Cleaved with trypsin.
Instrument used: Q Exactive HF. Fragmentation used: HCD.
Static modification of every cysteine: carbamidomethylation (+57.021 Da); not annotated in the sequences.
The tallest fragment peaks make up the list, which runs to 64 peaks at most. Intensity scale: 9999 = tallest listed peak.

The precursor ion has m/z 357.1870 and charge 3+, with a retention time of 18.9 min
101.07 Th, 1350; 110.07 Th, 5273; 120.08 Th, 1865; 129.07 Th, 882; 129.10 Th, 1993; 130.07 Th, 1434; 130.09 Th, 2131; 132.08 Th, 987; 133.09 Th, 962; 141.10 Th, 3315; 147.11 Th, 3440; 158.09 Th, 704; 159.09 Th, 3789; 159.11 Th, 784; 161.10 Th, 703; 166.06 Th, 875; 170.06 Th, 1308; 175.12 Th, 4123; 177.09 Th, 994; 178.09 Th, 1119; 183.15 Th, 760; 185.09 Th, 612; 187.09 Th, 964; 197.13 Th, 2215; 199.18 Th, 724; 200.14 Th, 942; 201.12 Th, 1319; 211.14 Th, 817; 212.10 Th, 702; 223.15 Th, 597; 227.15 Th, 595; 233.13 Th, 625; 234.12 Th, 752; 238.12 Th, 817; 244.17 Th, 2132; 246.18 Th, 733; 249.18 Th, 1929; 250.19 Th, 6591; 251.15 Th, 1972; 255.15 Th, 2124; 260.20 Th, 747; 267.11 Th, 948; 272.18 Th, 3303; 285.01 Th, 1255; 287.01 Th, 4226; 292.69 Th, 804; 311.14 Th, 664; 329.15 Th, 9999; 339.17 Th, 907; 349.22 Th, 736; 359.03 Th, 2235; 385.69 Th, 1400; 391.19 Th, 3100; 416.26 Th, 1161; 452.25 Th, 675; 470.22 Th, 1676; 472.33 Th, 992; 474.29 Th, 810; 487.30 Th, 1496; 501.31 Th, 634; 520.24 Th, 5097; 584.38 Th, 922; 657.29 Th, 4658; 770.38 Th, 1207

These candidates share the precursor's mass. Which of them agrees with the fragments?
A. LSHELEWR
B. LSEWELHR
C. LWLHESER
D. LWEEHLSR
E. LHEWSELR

LWLHESER (C). Matched b and y ions stand at 2 for A, 2 for B, 7 for C, 3 for D and 2 for E.

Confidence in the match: firm
Assigned peaks:
y1	175.12
y3	391.19
y4	520.24
y5	657.29
y5++	329.15
y6	770.38
y6++	385.69
y1-NH3	158.09
y7-NH3++	470.22
a2	272.18
immonium H	110.07
immonium W	159.09